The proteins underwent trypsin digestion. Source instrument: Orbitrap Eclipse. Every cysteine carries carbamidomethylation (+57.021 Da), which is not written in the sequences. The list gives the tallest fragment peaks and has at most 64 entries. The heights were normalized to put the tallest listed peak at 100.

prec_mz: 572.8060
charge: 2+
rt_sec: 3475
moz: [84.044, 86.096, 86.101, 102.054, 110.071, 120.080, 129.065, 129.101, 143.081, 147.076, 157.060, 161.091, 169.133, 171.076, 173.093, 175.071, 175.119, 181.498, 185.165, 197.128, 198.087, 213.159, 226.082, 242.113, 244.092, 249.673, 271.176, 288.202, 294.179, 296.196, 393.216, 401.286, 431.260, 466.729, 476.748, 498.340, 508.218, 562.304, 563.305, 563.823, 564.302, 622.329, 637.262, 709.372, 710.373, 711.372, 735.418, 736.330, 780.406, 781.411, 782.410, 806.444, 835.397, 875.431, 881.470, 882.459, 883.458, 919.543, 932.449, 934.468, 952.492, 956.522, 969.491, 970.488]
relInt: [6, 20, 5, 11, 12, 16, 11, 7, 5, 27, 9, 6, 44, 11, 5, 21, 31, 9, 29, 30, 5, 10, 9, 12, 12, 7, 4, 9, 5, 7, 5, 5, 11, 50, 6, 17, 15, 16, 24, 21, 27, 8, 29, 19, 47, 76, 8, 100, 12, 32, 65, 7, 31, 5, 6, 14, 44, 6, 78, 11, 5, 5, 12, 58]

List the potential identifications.
VLPVVESMDR, 99%

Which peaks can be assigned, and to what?
736.330 is y6, 932.449 is y8, 970.488 is b9, 466.729 is y8++, 175.119 is y1, 835.397 is y7, 185.165 is a2, 637.262 is y5, 86.096 is imm. L/I, 508.218 is y4, 102.054 is imm. E, 213.159 is b2, 296.196 is PVV internal, 84.044 is imm. E-H2O

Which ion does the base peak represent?
You are looking at y6 at m/z 736.330, which corresponds to the last 6 residues (VESMDR), charge 1+.

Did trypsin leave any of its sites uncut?
No missed sites.